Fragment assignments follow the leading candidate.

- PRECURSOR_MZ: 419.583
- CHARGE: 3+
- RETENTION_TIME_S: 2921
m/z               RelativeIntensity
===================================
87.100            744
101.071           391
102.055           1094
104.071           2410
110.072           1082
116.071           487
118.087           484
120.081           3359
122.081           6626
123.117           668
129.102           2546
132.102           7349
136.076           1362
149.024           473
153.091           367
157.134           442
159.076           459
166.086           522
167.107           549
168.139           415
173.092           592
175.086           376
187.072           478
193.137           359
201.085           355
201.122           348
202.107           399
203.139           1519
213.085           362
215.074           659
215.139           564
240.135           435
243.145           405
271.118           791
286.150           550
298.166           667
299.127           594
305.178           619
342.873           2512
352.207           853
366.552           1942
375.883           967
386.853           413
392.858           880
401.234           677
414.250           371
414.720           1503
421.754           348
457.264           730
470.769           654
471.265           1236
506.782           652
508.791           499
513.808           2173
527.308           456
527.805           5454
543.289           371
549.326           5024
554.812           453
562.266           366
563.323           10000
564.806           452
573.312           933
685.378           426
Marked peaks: 132.102 -> y1 +L; 203.139 -> y2 +A; 286.150 -> b2 +RE; 414.250 -> b3 +K; 543.289 -> b4 +E; 414.720 -> b6^2 +ER; 471.265 -> b7^2 +I; 527.805 -> b8^2 +L; 563.323 -> b9^2 +A; 554.812 -> b9-17^2; 102.055 -> immonium E
Proposed peptide: REKEERILAL
Confidence: 99%
Modifications: none; Calculated mass: 1255.7248 Da; Explained intensity: 36%; Bonds covered: 7 of 9; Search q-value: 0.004; Precursor neutral mass: 1255.727 Da; Residues whose order the peaks leave open: R1-E2, E5-R6

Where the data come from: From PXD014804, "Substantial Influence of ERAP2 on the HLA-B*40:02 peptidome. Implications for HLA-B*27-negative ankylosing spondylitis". The sample under study is from Homo sapiens. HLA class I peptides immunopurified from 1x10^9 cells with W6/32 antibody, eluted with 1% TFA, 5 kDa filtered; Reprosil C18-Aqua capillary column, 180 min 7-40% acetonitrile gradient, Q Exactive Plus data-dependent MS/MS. Experimental condition: strain: HMy2.C1R transfected with HLA-B*40:02; material: B lymphoblastoid cells; extract: HLA class I-bound peptides (W6/32 immunoaffinity, acid elution). Digestion enzyme: none used. Fragmentation by HCD.